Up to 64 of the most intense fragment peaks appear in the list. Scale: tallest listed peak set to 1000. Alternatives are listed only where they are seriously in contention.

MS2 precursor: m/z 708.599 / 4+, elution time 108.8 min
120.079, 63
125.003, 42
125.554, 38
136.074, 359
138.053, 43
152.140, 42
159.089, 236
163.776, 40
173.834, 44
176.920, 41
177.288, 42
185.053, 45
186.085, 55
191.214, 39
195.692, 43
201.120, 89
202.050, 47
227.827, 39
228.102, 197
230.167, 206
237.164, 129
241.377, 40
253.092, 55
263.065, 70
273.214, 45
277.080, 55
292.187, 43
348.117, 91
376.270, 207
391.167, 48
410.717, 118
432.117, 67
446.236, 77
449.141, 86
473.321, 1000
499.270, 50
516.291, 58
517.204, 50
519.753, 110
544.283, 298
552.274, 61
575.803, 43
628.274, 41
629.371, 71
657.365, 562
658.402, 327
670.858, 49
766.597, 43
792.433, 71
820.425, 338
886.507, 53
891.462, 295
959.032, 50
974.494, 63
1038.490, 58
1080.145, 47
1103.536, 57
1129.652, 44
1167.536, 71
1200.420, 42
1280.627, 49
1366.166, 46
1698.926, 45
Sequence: (+229.16)-EGQLYAM(+15.99)ELQGFWM(+15.99)DIGQPK(+229.16)
Match confidence: confident
Elemental formula: C122[13C]8H197N27[15N]2O37S2
Calculated monoisotopic mass: 2830.4076 Da
Bonds covered: 11 of 19
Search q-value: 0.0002
Protein match: Mannose-1-phosphate guanylyltransferase catalytic subunit beta (Gmppb, Q8BTZ7)
Taxon: Mus musculus
Precursor neutral mass: 2830.367 Da
Identified fragments:
- y1, 376.270
- y2, 473.321
- y2++, 237.164
- y4, 658.402
- y6, 886.507
- b3, 544.283
- b4, 657.365
- b5, 820.425
- b6, 891.462
- b7, 1038.490
- b8, 1167.536
- b9, 1280.627
- b7-CH4SO, 974.494
- b8-CH4SO, 1103.536
- a3, 516.291
- a4, 629.371
- a5, 792.433
- internal GQ, 186.085
- internal M(+15.99)D, 263.065
- internal M(+15.99)E, 277.080
- internal AM(+15.99)E, 348.117
- internal LQGF, 446.236
- internal WM(+15.99)D, 449.141
- imm(F), 120.079
- imm(Y), 136.074
- imm(W), 159.089
- intact tag, 230.167

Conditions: Species: Mus musculus. Sample details: run type: fraction series; material: striatum; mixed conditions: vehicle + L-dopa and sitagliptin + L-dopa; fraction: fraction 03. The peptides result from digestion with trypsin. Fragmentation: HCD; instrument: Orbitrap Exploris 240.